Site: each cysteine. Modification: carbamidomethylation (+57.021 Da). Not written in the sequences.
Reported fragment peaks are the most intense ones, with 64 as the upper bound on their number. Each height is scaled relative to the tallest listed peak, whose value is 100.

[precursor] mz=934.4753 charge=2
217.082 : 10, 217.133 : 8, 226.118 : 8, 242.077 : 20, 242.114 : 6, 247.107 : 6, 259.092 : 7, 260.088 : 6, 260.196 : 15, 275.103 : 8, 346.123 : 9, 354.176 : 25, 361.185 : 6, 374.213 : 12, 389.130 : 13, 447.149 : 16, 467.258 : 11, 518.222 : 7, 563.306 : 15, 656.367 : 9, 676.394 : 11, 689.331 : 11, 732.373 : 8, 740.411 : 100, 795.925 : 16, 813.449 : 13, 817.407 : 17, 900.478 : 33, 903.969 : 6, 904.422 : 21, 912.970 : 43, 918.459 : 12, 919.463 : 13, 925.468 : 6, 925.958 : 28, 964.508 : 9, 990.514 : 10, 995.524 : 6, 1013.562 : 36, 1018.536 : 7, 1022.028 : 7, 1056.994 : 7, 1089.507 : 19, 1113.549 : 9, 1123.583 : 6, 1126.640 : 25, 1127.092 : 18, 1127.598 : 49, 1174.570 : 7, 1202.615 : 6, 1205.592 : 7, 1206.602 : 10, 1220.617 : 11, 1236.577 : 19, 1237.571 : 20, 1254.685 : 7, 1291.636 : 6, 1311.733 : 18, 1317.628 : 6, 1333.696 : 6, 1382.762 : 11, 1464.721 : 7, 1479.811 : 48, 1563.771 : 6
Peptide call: (+43.01)-SEEPAGQILSHLSSELK, 0.99
Elemental formula: C79H130N22O30
Precursor error: +2.0 ppm
Bonds covered: 12 of 16
Protein match: Serine/arginine repetitive matrix protein 2 (SRRM2, Q9UQ35)
Residues: 1245-1261
Species: Homo sapiens
Order not shown by the fragments: S1-E2, S13-E15, L16-K17
Peak assignments: 217.082 = SE internal, 226.118 = PAG internal, 242.077 = b2-H2O, 259.092 = EE internal, 260.088 = b2, 260.196 = y2, 354.176 = PAGQ internal, 389.130 = b3, 467.258 = PAGQI internal, 563.306 = y5, 656.367 = y12++, 676.394 = y6, 740.411 = y14++, 795.925 = y15-H2O++, 813.449 = y7, 900.478 = y8, 925.468 = precursor-H2O++, 925.958 = precursor-NH3++, 1013.562 = y9, 1126.640 = y10, 1254.685 = y11, 1311.733 = y12, 1382.762 = y13, 1479.811 = y14

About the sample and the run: Species of origin: Homo sapiens. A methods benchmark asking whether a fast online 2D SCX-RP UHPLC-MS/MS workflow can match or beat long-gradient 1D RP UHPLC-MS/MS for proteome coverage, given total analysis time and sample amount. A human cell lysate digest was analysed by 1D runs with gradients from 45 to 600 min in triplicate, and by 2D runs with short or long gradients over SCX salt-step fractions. Protein cleavage by trypsin. How were the ions fragmented? By HCD.